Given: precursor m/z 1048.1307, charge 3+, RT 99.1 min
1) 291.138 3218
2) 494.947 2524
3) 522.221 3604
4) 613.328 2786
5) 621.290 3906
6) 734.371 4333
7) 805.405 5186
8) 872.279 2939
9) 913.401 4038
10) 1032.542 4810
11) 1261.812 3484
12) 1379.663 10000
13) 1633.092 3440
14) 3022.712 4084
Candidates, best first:
1. EYTEHASITDGGNETSASEMVQALVN(-nh3)DYK - weak, 40%
Fragment ions:
- 522.221: y4
- 621.290: y5
- 734.371: y6
- 805.405: y7
- 913.401: b8-H2O
- 1032.542: y9
- 1379.663: y12

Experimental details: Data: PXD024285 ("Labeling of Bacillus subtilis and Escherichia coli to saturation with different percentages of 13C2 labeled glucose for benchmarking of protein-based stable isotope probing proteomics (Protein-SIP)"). The study covers Escherichia coli and Bacillus subtilis subsp. subtilis 6051-HGW. The sample: strain: ATCC 6051; material: cells; medium: Bacillus minimal medium with glucose; treatment: glucose-2-13C labeling; dose: 0% 13C2 glucose (natural abundance). The peptides come from proteins digested with trypsin. The spectra come from Q Exactive Plus, and fragmentation was by HCD.